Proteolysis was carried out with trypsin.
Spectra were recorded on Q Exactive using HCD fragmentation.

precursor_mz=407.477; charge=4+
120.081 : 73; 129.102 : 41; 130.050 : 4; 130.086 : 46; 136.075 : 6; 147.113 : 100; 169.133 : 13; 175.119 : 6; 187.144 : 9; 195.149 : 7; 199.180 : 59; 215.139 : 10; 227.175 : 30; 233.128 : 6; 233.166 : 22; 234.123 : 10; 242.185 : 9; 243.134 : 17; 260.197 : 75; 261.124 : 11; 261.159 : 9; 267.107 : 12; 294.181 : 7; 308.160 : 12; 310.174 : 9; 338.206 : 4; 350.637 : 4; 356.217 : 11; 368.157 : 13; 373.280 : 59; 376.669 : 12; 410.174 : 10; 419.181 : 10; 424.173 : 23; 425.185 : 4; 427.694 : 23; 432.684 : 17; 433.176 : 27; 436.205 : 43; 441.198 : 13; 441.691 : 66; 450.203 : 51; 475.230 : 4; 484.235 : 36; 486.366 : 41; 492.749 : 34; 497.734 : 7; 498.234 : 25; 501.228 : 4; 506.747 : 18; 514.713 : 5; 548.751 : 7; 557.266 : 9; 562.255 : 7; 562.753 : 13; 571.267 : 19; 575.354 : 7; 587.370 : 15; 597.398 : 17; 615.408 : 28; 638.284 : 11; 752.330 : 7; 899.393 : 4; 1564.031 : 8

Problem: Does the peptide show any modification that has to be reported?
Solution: Negative.

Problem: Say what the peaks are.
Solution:
imm. F 120.081
y1-H2O+ 129.102
y1-NH3+ 130.086
y1+ 147.113
y3++ 187.144
int(LL-CO) 199.180
int(LE-CO) 215.139
int(LL) 227.175
int(FL-CO) 233.166
y2-H2O+ 242.185
int(LE) 243.134
y2+ 260.197
int(FL) 261.159
b2+ 267.107
int(LEL-H2O) 338.206
int(LEL) 356.217
b6-NH3++ 368.157
y3+ 373.280
b6++ 376.669
b7-H2O++ 441.198
b7-NH3++ 441.691
b7++ 450.203
y4+ 486.366
b8-H2O++ 497.734
b8-NH3++ 498.234
int(EKNE) 501.228
b8++ 506.747
b9-H2O++ 562.255
b9-NH3++ 562.753
b9++ 571.267
y5-H2O+ 597.398
y5+ 615.408
b5+ 638.284
b6+ 752.330
b7+ 899.393

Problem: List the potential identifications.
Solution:
1. HEKNENFLELLIK (prob. 0.99)

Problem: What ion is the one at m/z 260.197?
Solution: You are looking at y2+ at m/z 260.197, which corresponds to the last 2 residues (IK), charge 1+.